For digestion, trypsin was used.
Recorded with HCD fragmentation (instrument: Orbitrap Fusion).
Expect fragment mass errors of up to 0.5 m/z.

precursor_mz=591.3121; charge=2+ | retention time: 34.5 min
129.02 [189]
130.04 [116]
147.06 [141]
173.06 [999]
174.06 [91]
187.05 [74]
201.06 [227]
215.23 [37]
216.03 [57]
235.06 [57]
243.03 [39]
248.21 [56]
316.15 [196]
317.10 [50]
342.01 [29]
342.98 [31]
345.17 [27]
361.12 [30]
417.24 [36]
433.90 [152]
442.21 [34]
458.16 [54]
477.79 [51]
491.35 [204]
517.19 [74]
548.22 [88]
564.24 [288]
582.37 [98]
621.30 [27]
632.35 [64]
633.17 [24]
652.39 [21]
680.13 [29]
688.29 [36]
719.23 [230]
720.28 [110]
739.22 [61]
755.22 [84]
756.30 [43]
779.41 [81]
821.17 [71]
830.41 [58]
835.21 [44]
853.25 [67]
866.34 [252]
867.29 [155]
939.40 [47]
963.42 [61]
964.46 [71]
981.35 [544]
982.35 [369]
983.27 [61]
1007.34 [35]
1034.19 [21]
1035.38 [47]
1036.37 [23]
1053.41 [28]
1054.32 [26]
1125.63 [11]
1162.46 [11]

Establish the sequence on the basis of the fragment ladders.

For precursor m/z 591.3121 and charge 2+: neutral mass 1180.610 Da.

y series | from C-terminus | start H2O + H+ (19.018):
y1 147.06: +128.04 = K/Q
y2 248.21: +101.15 = T
y3 361.12: +112.91 = L/I
y4 517.19: +156.07 = R
y5 632.35: +115.16 = D
y6 719.23: +86.88 = S
y7 866.34: +147.11 = F
y8 981.35: +115.01 = D
Step from the last y ion to MH+: 200.27 = a gap, perhaps A + E, or C + P, or L/I + S, or T + V

The b-ion series, read from the N-terminus, with a start of 1.007 (one proton):
b2 201.06: +200.05 = a gap, perhaps A + E, or C + P, or L/I + S, or T + V
b3 316.15: +115.09 = D
b? 821.17: +505.02 = an unassigned stretch
b? 1035.38: +214.21 = a gap, perhaps D + V, or L/I + T
Delta (MH+ - H2O - last b): 128.23 = K/Q

So far the sequence reads <gap 200.05>DFSDRLT(K/Q), with masses in place of the unread parts. I and L are not distinguished.

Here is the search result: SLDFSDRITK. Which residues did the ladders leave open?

200.05 Da is SL, whose residues add up to 200.116.
The peptide's calculated mass is 1180.609 Da.

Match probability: 0.99
Explained peaks: 129.02 (y1-H2O) | 147.06 (y1) | 173.06 (a2) | 201.06 (b2) | 248.21 (y2) | 316.15 (b3) | 361.12 (y3) | 433.90 (y7++) | 491.35 (y8++) | 517.19 (y4) | 548.22 (y9++) | 582.37 (precursor-H2O++) | 632.35 (y5) | 633.17 (y5 isotope) | 719.23 (y6) | 720.28 (y6 isotope) | 821.17 (b7) | 866.34 (y7) | 867.29 (y7 isotope) | 963.42 (y8-H2O) | 964.46 (y8-NH3) | 981.35 (y8) | 982.35 (y8 isotope) | 1035.38 (b9) | 1036.37 (b9 isotope)